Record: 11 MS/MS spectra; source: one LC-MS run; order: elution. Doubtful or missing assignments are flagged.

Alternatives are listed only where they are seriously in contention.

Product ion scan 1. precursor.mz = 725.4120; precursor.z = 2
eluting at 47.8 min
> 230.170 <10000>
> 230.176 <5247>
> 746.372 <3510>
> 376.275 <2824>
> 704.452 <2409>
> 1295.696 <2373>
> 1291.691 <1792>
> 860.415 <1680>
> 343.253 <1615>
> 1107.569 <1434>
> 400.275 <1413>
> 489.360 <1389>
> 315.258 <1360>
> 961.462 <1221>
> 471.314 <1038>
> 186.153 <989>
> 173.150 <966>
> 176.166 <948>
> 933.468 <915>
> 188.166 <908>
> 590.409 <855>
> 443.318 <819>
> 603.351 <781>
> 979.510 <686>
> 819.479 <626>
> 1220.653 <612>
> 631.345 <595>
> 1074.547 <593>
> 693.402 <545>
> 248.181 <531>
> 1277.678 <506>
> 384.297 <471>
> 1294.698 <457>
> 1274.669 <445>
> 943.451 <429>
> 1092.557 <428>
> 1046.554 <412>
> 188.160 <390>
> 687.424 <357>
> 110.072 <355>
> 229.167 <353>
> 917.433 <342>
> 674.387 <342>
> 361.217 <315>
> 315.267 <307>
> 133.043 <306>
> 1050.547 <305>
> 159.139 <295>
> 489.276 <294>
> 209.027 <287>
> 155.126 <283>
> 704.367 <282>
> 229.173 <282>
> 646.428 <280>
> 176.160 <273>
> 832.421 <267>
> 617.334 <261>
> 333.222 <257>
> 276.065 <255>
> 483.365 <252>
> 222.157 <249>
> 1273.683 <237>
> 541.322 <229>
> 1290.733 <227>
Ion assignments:
  376.275 y1 +K[+229.1629]
  489.360 y2 +L
  590.409 y3 +T
  704.452 y4 +N
  819.479 y5 +N[+0.9840]
  979.510 y6 +C[+57.0215]
  1050.547 y7 +A
  1107.569 y8 +G
  343.253 b1 +[+229.1629]-L
  400.275 b2 +G
  471.314 b3 +A
  631.345 b4 +C[+57.0215]
  746.372 b5 +N[+0.9840]
  860.415 b6 +N
  961.462 b7 +T
  1074.547 b8 +L
  687.424 y4-NH3
  943.451 b7-H2O
  315.258 a1
  443.318 a3
  603.351 a4
  832.421 a6
  933.468 a7
  1046.554 a8
  276.065 int. C[+57.0215]N[+0.9840]
  133.043 imm C(cam)
  230.170 whole tag
Suggested sequence: [+229.1629]-LGAC[+57.0215]N[+0.9840]NTLK[+229.1629]
Match confidence: very strong, 99%
Matched intensity: 62%
Source protein: Antithrombin-III (SERPINC1, P41361)

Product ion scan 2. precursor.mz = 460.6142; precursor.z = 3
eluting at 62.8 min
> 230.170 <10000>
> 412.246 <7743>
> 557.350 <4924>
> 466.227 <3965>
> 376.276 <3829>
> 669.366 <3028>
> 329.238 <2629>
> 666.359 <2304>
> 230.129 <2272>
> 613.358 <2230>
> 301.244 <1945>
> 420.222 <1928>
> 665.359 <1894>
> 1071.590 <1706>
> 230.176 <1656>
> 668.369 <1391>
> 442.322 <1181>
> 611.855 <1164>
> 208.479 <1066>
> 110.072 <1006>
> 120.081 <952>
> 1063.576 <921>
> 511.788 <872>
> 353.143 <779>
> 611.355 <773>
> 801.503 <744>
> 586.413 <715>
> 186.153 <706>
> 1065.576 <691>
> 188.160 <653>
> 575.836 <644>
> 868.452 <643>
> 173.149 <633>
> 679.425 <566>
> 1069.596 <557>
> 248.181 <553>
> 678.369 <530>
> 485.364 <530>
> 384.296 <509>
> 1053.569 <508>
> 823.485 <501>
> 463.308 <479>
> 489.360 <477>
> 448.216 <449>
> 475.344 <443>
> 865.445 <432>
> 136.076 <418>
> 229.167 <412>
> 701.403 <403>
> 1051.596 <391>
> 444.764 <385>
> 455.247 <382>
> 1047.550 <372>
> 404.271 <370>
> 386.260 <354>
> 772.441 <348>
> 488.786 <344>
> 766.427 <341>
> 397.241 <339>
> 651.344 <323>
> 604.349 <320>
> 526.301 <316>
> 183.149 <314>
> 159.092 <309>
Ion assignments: no ion series assigned
Suggested sequence: unassigned

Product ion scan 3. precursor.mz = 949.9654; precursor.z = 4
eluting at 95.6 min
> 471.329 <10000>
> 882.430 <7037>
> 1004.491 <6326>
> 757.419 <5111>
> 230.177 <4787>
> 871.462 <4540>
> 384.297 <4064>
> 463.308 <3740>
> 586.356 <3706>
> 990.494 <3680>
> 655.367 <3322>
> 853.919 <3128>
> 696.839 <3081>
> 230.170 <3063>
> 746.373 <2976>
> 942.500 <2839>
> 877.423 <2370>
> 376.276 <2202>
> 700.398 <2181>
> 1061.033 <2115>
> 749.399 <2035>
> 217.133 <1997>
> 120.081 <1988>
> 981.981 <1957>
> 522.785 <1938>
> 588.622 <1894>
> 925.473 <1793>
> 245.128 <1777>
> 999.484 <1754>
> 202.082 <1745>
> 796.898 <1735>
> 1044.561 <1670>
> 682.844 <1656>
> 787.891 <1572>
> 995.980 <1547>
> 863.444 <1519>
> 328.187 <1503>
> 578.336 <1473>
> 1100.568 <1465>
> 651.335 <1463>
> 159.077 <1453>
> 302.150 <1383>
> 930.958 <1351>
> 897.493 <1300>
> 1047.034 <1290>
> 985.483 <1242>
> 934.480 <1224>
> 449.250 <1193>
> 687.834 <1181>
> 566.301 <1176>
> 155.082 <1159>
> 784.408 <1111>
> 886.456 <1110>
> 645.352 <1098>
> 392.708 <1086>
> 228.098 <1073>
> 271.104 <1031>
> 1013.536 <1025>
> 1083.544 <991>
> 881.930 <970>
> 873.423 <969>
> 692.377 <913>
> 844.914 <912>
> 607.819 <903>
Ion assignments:
  376.276 y1 +K[+229.1629]
  463.308 y2 +S
  578.336 y3 +D
  692.377 y4 +N
  749.399 y5 +G
  863.444 y6 +N
  934.480 y7 +A
  645.352 b4
  877.423 b14 2+
  999.484 b16 2+ +PF
  120.081 imm F
  230.170 whole tag
Suggested sequence: [+229.1629]-RGSDELFSTC[+57.0215]VTNGPFIM[+15.9949]SSNSASAANGNDSK[+229.1629] as its M+1 isotope
Match confidence: moderate, 80%
Alternative assignments: [+229.1629]-RGSDELFSTC[+57.0215]VTNGPFIM[+15.9949]SSN[+0.9840]SASAANGNDSK[+229.1629] (very weak, 5%)
Source protein: Polypyrimidine tract-binding protein 1 (PTBP1, P26599)

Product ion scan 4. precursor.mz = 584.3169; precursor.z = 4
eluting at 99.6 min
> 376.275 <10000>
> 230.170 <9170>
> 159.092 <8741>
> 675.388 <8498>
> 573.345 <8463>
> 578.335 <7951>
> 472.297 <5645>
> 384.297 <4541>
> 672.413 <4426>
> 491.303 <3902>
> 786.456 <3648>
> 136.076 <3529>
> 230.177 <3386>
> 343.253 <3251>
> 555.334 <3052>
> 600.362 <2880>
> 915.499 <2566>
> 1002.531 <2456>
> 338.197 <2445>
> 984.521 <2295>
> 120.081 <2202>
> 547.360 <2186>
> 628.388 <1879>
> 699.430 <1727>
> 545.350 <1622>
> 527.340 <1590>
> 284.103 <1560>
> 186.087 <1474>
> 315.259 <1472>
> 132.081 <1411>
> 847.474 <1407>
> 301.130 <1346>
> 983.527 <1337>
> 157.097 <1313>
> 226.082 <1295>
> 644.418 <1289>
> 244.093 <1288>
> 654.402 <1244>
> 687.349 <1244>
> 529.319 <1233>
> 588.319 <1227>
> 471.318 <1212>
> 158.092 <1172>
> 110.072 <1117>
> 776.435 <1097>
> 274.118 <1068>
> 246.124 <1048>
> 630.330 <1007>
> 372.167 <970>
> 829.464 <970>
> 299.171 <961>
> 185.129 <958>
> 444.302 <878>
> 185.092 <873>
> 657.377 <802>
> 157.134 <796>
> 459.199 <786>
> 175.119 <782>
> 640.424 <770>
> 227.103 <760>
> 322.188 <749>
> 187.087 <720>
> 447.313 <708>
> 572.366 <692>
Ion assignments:
  376.275 y1 +K[+229.1629]
  491.303 y2 +D
  578.335 y3 +S
  675.388 y4 +P
  338.197 y4 2+
  776.435 y5 +T
  847.474 y6 +A
  343.253 b1 +[+229.1629]-I
  472.297 b2 +E
  573.345 b3 +T
  672.413 b4 +V
  786.456 b5 +N
  915.499 b6 +E
  1002.531 b7 +S
  657.377 y4-H2O
  829.464 y6-H2O
  555.334 b3-H2O
  654.402 b4-H2O
  984.521 b7-H2O
  315.259 a1
  444.302 a2
  545.350 a3
  644.418 a4
  157.097 int. PS-CO
  157.134 int. AL-CO
  158.092 int. NA-CO
  185.092 int. PS
  185.129 int. AL
  186.087 int. NA
  226.082 int. NE-H2O
  244.093 int. NE
  246.124 int. SW-CO
  274.118 int. SW
  299.171 int. NAL
  301.130 int. WN
  372.167 int. WNA
  459.199 int. SWNA
  159.092 imm W
  230.170 whole tag
Suggested sequence: [+229.1629]-IETVNESWNALATPSDK[+229.1629] as its M+1 isotope
Match confidence: very strong, 99%
Matched intensity: 74%
Source protein: Cytoplasmic aconitate hydratase (ACO1, P21399)

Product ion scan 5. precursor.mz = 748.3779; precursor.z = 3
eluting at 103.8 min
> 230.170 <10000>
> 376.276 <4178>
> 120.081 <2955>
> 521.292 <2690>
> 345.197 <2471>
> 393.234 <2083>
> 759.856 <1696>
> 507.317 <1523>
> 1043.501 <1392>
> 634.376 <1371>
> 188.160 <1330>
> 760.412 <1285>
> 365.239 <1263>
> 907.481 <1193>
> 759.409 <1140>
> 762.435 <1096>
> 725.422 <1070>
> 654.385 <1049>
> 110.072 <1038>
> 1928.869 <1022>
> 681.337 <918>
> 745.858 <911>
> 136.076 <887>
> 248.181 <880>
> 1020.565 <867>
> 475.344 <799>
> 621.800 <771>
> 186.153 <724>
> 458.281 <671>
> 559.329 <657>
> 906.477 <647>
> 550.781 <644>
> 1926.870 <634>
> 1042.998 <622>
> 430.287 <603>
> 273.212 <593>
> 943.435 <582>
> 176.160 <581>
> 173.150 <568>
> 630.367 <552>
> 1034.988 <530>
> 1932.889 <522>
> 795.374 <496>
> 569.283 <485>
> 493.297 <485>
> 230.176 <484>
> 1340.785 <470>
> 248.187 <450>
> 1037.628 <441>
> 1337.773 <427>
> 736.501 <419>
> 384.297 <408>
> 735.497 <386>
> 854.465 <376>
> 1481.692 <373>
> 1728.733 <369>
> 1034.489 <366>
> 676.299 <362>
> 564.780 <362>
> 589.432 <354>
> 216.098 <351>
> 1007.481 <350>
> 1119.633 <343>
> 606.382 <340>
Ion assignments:
  376.276 y1 +K[+229.1629]
  507.317 y2 +M
  654.385 y3 +F
  725.422 y4 +A
  854.465 y5 +E
  1481.692 y10
  393.234 b1 +[+229.1629]-Y
  521.292 b2 +Q
  634.376 b3 +L
  762.435 b4 +Q
  365.239 a1
  493.297 a2
  606.382 a3
  120.081 imm F
  136.076 imm Y
  230.170 whole tag
Suggested sequence: [+229.1629]-YQLQSQENFEAFMK[+229.1629] with a sodium ion in place of a proton (+21.982 Da) (unlocalised)
Match confidence: strong, 90%
Source protein: Fatty acid-binding protein, liver (FABP1, P07148)

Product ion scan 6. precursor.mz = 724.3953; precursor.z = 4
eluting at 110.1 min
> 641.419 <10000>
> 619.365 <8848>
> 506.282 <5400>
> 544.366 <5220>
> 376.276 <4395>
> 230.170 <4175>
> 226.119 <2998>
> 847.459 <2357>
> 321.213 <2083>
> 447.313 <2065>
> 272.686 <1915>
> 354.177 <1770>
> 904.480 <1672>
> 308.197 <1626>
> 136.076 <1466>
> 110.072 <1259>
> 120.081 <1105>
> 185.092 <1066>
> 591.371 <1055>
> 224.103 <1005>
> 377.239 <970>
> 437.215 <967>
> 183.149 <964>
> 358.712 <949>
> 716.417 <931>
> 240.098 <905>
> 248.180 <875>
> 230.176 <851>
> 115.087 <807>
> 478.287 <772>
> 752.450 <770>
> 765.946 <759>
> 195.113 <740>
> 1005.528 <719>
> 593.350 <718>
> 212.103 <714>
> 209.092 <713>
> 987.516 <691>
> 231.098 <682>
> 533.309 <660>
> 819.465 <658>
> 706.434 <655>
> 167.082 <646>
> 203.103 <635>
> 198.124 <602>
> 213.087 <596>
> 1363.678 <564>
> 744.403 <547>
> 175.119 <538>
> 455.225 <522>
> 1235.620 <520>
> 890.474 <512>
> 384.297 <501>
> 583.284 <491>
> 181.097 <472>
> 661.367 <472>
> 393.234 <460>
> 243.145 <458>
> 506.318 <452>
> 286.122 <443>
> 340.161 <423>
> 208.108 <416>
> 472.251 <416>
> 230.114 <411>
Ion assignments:
  376.276 y1 +K[+229.1629]
  447.313 y2 +A
  544.366 y3 +P
  272.686 y3 2+
  641.419 y4 +P
  321.213 y4 2+
  765.946 y12 2+
  377.239 b1 +[+229.1629]-F
  506.282 b2 +E
  619.365 b3 +L
  716.417 b4 +P
  847.459 b5 +M
  904.480 b6 +G
  1005.528 b7 +T
  1235.620 b9 +TE
  1363.678 b10 +Q
  752.450 y5-NH3
  987.516 b7-H2O
  478.287 a2
  591.371 a3
  819.465 a5
  185.092 int. TT-H2O
  195.113 int. PP
  198.124 int. QP-CO
  203.103 int. TT
  212.103 int. QT-H2O
  213.087 int. TE-H2O
  226.119 int. QP
  230.114 int. QT
  231.098 int. TE
  286.122 int. PMG
  308.197 int. PPL
  354.177 int. PQQ
  455.225 int. PQQT
  533.309 int. PPLPQ
  583.284 int. PQQTQ
  661.367 int. PPLPQQ
  120.081 imm F
  230.170 whole tag
Suggested sequence: [+229.1629]-FELPMGTTEQPPLPQQTQPPAK[+229.1629] as its M+1 isotope
Match confidence: very strong, 99%
Matched intensity: 80%
Source protein: Cleavage and polyadenylation specificity factor subunit 4 (CPSF4, O95639)

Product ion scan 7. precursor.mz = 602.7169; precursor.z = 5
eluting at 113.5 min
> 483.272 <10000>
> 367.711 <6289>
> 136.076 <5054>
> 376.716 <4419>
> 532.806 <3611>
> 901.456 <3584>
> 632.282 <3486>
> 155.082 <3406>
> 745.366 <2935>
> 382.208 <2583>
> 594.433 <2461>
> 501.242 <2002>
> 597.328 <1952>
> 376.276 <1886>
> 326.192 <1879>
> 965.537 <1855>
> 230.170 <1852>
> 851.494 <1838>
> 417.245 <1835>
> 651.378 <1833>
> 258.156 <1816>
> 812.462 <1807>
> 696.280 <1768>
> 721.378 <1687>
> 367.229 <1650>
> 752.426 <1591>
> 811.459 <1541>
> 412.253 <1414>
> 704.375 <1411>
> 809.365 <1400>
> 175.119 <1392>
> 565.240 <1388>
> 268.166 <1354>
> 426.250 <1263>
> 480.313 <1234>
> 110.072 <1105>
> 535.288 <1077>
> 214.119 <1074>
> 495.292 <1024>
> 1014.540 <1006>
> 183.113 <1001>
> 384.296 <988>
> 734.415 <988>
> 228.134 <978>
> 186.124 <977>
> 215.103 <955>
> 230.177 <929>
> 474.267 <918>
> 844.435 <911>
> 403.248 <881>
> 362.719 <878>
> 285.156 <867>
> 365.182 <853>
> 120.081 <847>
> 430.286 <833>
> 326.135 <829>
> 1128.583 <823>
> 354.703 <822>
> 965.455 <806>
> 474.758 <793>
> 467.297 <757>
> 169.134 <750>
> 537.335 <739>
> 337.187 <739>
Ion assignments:
  175.119 y1 +R
  565.240 y4 +NEM[+15.9949]
  696.280 y5 +M
  809.365 y6 +I
  965.455 y8 +GV
  367.229 b1 +[+229.1629]-H
  480.313 b2 +L
  537.335 b3 +G
  651.378 b4 +N
  326.192 b4 2+
  752.426 b5 +T
  376.716 b5 2+
  851.494 b6 +V
  426.250 b6 2+
  965.537 b7 +N
  483.272 b7 2+
  532.806 b8 2+ +V
  597.328 b9 2+ +E
  704.375 b11 2+ +VD
  258.156 y2-CH4SO
  501.242 y4-CH4SO
  632.282 y5-CH4SO
  745.366 y6-CH4SO
  844.435 y7-CH4SO
  901.456 y8-CH4SO
  1014.540 y9-CH4SO
  1128.583 y10-CH4SO
  734.415 b5-H2O
  367.711 b5-H2O 2+
  417.245 b6-H2O 2+
  474.267 b7-H2O 2+
  474.758 b7-NH3 2+
  155.082 int. PG
  186.124 int. VN-CO
  214.119 int. VN
  215.103 int. VD
  228.134 int. LN
  268.166 int. PGL
  285.156 int. LGN
  382.208 int. PGLN
  495.292 int. PGLNL
  110.072 imm H
  230.170 whole tag
Suggested sequence: [+229.1629]-HLGNTVNVEVDAAPGLNLGVIMNEM[+15.9949]R as its M+1 isotope
Match confidence: strong, 95%
Matched intensity: 75%
Source protein: Keratin, type I cytoskeletal 20 (KRT20, P35900)

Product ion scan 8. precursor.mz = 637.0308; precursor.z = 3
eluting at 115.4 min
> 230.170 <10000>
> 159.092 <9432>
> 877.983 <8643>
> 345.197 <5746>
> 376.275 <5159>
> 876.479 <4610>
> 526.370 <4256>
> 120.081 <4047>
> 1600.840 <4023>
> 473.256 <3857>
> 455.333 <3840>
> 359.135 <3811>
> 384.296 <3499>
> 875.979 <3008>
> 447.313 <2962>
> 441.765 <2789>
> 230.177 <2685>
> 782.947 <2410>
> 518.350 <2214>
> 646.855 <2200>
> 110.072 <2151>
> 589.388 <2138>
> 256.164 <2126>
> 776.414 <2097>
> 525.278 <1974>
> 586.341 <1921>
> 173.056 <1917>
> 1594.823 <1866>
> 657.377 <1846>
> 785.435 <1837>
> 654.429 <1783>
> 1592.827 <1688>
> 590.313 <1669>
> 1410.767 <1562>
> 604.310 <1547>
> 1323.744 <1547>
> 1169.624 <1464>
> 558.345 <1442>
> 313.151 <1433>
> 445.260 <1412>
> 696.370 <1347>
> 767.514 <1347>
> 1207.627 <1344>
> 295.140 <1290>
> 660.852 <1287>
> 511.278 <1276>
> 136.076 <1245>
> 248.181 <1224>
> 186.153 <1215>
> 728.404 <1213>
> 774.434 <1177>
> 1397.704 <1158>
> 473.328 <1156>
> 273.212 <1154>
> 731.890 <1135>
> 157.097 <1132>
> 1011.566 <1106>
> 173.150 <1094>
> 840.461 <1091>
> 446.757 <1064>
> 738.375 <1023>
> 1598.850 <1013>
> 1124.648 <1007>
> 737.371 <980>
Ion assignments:
  376.275 y1 +K[+229.1629]
  447.313 y2 +A
  518.350 y3 +A
  589.388 y4 +A
  1011.566 y8
  1124.648 y9 +L
  1323.744 y11 +AQ
  782.947 y13 2+ +QI
  345.197 b1 +[+229.1629]-D
  473.256 b2 +Q
  586.341 b3 +I
  657.377 b4 +A
  785.435 b5 +Q
  774.434 y13-NH3 2+
  445.260 a2
  558.345 a3
  256.164 int. LAA
  230.170 whole tag
Suggested sequence: [+229.1629]-DQIAQLEASLAAAK[+229.1629] with a sodium ion in place of a proton (+21.982 Da); the site is not settled
Match confidence: strong, 90%
Source protein: Lamin-B1 (LMNB1, P20700)

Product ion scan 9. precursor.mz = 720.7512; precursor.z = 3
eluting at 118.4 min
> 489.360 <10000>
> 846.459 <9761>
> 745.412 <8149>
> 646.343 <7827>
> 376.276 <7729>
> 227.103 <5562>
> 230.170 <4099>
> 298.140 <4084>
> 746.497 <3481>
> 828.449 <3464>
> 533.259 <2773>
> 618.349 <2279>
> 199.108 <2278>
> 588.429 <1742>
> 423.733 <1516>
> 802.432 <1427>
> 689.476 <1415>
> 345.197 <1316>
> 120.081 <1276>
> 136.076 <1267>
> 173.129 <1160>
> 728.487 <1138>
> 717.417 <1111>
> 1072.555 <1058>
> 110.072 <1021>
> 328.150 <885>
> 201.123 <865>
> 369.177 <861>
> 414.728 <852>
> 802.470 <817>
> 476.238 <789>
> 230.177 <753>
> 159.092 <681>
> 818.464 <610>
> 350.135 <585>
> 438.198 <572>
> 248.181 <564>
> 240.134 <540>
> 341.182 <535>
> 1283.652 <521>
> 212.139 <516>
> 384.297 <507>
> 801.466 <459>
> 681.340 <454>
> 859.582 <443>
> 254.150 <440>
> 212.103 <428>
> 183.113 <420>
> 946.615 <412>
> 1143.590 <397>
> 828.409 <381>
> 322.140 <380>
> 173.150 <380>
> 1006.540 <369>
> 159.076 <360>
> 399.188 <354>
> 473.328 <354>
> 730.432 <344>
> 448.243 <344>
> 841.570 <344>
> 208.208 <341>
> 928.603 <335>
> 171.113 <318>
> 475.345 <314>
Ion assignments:
  376.276 y1 +K[+229.1629]
  489.360 y2 +I
  588.429 y3 +V
  689.476 y4 +T
  746.497 y5 +G
  859.582 y6 +L
  946.615 y7 +S
  345.197 b1 +[+229.1629]-D
  476.238 b2 +M
  533.259 b3 +G
  646.343 b4 +L
  745.412 b5 +V
  846.459 b6 +T
  1072.555 b8 +PE
  1143.590 b9 +A
  728.487 y5-H2O
  841.570 y6-H2O
  928.603 y7-H2O
  828.449 b6-H2O
  1283.652 b11-H2O
  448.243 a2
  618.349 a4
  717.417 a5
  818.464 a6
  159.076 int. AS
  171.113 int. GL
  173.129 int. VT-CO
  183.113 int. VT-H2O
  199.108 int. TP
  201.123 int. VT
  227.103 int. PE
  298.140 int. PEA
  328.150 int. TPE
  369.177 int. PEAA
  399.188 int. TPEA
  230.170 whole tag
Suggested sequence: [+229.1629]-DMGLVTPEAASLGTVIK[+229.1629]
Match confidence: very strong, 99%
Matched intensity: 83%
Source protein: Cyclin-dependent kinase 12 (CDK12, Q9NYV4)

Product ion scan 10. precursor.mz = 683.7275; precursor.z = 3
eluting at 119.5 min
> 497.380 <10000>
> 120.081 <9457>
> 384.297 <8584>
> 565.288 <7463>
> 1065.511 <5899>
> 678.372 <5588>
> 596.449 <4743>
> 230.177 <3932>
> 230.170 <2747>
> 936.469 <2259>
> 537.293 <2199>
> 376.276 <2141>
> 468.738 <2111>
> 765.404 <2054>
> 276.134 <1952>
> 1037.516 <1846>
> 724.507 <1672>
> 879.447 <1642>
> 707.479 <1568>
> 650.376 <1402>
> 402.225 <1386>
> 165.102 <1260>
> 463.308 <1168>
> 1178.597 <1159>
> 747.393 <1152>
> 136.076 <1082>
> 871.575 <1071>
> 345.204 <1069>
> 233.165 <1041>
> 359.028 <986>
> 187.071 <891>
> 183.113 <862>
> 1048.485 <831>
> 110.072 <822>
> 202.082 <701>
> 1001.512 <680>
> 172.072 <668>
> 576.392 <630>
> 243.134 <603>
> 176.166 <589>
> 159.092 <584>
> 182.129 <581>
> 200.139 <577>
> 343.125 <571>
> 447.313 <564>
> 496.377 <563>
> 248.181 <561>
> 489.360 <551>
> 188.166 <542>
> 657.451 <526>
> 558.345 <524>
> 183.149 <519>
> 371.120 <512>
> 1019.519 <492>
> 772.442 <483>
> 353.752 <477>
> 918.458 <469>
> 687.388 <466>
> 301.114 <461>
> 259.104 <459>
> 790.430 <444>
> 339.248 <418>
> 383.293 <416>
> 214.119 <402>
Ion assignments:
  376.276 y1 +K[+229.1629]
  463.308 y2 +S
  576.392 y3 +L
  558.345 b3 +[+229.1629]-SIQ
  687.388 b4 +E
  1019.519 b8
  657.451 y4-H2O
  1001.512 b8-H2O
  230.170 whole tag
Suggested sequence: [+229.1629]-SIQESTGSIIEVLSK[+229.1629]
Match confidence: weak, 50%
Alternative assignments: anything else (weak, 50%)

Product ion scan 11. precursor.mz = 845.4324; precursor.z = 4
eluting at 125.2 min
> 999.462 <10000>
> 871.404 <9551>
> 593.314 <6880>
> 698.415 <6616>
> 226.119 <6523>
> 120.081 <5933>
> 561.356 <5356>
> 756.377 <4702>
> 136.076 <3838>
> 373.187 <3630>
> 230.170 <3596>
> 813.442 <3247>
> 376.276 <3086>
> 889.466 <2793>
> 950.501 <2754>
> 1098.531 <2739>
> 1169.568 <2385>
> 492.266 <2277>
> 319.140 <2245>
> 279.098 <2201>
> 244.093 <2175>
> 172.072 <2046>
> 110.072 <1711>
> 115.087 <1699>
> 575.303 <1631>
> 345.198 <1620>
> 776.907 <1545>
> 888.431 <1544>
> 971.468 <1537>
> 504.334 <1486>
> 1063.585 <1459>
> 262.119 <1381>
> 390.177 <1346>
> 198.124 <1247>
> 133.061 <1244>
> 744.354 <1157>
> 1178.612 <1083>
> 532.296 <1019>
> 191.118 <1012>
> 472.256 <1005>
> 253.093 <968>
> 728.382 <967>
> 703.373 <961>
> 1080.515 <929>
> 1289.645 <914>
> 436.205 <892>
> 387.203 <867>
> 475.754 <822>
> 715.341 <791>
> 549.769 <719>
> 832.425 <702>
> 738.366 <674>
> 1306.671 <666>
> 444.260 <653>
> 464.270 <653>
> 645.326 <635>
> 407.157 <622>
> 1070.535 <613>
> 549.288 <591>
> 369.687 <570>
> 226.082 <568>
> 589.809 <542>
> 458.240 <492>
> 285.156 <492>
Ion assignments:
  376.276 y1 +K[+229.1629]
  504.334 y2 +Q
  561.356 y3 +G
  698.415 y4 +H
  813.442 y5 +D
  950.501 y6 +H
  475.754 y6 2+
  1063.585 y7 +L
  532.296 y7 2+
  1178.612 y8 +D
  589.809 y8 2+
  1306.671 y9 +Q
  703.373 y10 2+ +V
  776.907 y11 2+ +F
  889.466 y13 2+ +PQ
  345.198 b1 +[+229.1629]-D
  492.266 b2 +F
  593.314 b3 +T
  756.377 b4 +Y
  871.404 b5 +D
  999.462 b6 +Q
  1098.531 b7 +V
  1169.568 b8 +A
  1289.645 y9-NH3
  645.326 y9-NH3 2+
  832.425 y12-NH3 2+
  575.303 b3-H2O
  738.366 b4-H2O
  1080.515 b7-H2O
  464.270 a2
  728.382 a4
  971.468 a6
  1070.535 a7
  172.072 int. NG
  198.124 int. PQ-CO
  226.119 int. PQ
  244.093 int. DQ
  253.093 int. HD
  262.119 int. FN
  279.098 int. YD
  285.156 int. NGL
  319.140 int. FNG
  373.187 int. PQF
  390.177 int. AFNG
  407.157 int. YDQ
  472.256 int. PQFV
  715.341 int. PQFVQD
  110.072 imm H
  120.081 imm F
  136.076 imm Y
  230.170 whole tag
Suggested sequence: [+229.1629]-DFTYDQVAFNGLPQFVQDLHDHGQK[+229.1629] as its M+1 isotope
Match confidence: very strong, 99%
Matched intensity: 91%
Source protein: Sucrase-isomaltase, intestinal (SI, P14410)

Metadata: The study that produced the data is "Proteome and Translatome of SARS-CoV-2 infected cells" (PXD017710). The biological source of the sample is Homo sapiens. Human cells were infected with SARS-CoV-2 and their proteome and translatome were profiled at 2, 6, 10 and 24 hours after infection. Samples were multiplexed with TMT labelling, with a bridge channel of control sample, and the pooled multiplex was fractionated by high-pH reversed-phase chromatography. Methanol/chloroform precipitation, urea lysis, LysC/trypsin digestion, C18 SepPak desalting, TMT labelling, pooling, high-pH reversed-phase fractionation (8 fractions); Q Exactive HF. Experimental condition: run type: fraction series; material: cells; fraction: 5. Digestion of the proteins employed trypsin. Spectra were acquired by HCD fragmentation; the instrument was Q Exactive HF.